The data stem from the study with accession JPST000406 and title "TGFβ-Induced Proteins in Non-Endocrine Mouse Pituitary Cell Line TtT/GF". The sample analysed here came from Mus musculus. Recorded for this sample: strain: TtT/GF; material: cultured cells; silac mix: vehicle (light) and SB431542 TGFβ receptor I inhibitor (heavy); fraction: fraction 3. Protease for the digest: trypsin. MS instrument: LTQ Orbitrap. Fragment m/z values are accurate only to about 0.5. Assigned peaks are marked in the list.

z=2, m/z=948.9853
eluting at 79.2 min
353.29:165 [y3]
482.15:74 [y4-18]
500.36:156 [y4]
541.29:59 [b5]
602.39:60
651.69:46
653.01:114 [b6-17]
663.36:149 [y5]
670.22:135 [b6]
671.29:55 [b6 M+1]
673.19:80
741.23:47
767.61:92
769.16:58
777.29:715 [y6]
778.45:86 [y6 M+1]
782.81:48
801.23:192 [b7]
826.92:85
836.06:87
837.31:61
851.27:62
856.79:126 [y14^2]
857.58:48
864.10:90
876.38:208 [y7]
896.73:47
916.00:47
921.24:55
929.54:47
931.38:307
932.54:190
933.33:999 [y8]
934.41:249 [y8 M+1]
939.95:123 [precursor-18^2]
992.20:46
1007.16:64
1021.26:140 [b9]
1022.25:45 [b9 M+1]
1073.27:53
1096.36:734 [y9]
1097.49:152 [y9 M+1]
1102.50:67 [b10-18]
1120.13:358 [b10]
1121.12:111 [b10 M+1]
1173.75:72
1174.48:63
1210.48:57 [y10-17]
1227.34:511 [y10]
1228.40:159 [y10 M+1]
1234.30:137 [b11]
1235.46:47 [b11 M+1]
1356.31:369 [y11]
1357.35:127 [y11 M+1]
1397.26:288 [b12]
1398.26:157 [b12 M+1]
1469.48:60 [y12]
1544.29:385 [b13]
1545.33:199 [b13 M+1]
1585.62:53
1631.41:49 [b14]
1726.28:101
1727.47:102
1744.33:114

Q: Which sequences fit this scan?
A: IAQDLEMYGVNYFSIK[Label:13C(6)]
Certainty: 0.99